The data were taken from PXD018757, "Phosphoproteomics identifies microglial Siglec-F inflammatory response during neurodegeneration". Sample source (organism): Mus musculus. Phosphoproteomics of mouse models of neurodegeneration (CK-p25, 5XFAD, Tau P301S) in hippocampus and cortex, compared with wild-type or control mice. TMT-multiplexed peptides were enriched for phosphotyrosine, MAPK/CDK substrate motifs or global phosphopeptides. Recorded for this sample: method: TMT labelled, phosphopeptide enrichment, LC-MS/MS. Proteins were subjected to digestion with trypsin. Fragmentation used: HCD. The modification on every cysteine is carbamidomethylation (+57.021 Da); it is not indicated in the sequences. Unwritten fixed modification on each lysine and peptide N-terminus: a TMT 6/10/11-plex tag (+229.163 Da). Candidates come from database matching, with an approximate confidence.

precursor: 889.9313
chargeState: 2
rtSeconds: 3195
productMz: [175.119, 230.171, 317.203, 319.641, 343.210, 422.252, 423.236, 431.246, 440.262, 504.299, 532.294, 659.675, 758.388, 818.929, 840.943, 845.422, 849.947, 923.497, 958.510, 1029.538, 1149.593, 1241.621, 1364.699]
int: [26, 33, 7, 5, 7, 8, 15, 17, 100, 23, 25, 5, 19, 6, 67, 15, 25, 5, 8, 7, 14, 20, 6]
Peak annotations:
  175.119 y1 +R
  343.210 y3 +PA
  440.262 y4 +P
  317.203 b1 +S
  431.246 b2 +N
  532.294 b3 +T
  758.388 b5 +PE
  845.422 b6 +S
  958.510 b7 +I
  1029.538 b8 +A
  422.252 y4-H2O
  423.236 y4-NH3
  923.497 y9-H3PO4
  1149.593 y11-H3PO4
  1241.621 b10-H3PO4
  504.299 a3
  840.943 prec-H3PO4^2+
  230.171 intact tag
Rank 1: SNTPESIAET(ph)PPAR
Confidence: 99%
Modified residues: phosphorylation on T10; Elemental formula: C69[13C]4H121N19[15N]O29P; Calculated monoisotopic mass: 1777.8450 Da; Precursor mass error: +1.7 ppm; Share of listed intensity explained: 90%; From protein: Insulin receptor substrate 2 (Irs2, P81122); Protein positions: 515-528; Species: Mus musculus